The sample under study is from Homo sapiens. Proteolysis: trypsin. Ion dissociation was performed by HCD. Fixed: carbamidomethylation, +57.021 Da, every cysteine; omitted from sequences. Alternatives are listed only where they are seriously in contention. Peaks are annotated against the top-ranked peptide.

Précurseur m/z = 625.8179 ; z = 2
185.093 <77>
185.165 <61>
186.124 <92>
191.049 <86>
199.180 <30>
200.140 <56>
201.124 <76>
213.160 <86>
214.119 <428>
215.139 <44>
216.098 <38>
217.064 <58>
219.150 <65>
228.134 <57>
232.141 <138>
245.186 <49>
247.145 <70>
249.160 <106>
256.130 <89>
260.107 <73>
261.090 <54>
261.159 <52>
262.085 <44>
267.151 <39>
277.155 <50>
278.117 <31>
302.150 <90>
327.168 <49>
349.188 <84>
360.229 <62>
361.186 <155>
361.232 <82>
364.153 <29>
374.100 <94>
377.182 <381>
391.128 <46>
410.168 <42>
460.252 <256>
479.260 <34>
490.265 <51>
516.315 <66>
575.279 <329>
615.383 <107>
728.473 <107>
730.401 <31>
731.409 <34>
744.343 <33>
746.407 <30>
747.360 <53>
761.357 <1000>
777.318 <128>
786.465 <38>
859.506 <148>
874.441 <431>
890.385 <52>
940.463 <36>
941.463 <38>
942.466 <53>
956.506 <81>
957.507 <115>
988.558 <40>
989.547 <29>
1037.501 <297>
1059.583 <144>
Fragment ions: 232.141 [y_2], 361.186 [y_3], 460.252 [y_4], 575.279 [y_5], 761.357 [y_6], 874.441 [y_7], 1037.501 [y_8], 214.119 [b_2], 377.182 [b_3], 490.265 [b_4], 186.124 [a_2], 349.188 [a_3], 249.160 [internal-IY-CO], 277.155 [internal-IY]
Call: [Carbamyl]-GIYLWDVEGR (high)
Modified residues: carbamylation on the N-terminus | Formula: C57H83N15O17 | Calculated mass: 1249.6091 Da | Matched intensity: 55% | Cleavages seen: 7 of 9 | Source protein: Ornithine aminotransferase, mitochondrial (OAT, P04181)